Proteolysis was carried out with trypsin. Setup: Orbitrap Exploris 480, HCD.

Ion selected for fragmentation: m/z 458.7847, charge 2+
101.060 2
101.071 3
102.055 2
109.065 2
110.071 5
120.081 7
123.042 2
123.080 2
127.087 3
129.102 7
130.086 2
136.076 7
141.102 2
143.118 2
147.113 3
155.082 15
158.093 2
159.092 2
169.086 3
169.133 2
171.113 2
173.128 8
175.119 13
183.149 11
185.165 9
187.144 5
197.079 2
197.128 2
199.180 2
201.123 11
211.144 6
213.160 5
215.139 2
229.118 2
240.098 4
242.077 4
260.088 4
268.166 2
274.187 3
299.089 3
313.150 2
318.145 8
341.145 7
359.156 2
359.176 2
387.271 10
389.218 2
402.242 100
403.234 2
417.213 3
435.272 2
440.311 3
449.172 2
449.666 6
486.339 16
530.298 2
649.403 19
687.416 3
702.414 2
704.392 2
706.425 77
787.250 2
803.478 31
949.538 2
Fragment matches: 175.119 [y1], 274.187 [y2], 387.271 [y3], 486.339 [y4], 649.403 [y5], 706.425 [y6], 803.478 [y7], 402.242 [y7^2], 211.144 [b2], 268.166 [b3], 530.298 [b5], 158.093 [y1-17], 183.149 [a2], 127.087 [int. PG-28], 155.082 [int. PG], 185.165 [int. VL-28], 213.160 [int. VL], 318.145 [int. PGY], 417.213 [int. PGYV], 136.076 [immonium Y]
Sequence: LPGYVLVR
Match confidence: high, 99%
Mods: none
Molecular formula: C44H73N11O10
Monoisotopic mass: 915.5542 Da
Mass error: +0.7 ppm
Bond coverage: 7 of 7
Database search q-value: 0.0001
Residues whose order the peaks leave open: none